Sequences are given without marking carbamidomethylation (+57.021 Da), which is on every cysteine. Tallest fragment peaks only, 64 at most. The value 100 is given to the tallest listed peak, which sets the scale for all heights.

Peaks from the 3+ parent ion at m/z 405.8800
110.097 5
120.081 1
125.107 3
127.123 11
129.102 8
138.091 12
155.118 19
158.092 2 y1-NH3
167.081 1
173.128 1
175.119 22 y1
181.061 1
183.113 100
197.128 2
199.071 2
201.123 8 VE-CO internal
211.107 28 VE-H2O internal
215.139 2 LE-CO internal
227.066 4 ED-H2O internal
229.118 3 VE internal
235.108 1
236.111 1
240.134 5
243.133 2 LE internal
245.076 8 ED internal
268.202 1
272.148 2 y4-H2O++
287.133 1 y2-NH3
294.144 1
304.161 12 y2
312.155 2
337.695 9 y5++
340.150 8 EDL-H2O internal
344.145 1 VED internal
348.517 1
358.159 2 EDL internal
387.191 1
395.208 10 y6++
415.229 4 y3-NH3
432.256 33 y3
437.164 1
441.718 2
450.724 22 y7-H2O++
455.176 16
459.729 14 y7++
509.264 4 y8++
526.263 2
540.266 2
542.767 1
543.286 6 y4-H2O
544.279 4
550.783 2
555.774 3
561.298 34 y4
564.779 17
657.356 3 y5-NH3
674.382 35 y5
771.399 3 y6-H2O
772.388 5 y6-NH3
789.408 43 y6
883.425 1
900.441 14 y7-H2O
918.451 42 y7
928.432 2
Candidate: [Acetyl]-RVEDLEKER
Confidence in the match: 0.90
Mods: acetylation on the N-terminus
Formula: C50H86N16O19
Precursor error: -6.0 ppm
Bond coverage: 8 of 8
Protein match: X-linked retinitis pigmentosa GTPase regulator-interacting protein 1 (RPGRIP1, Q96KN7)
Protein positions: 363-371
Organism: Homo sapiens
Observed mass: 1214.618 Da
Residues whose order the peaks leave open: none

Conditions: Source species: Homo sapiens. Peptides were fragmented with HCD.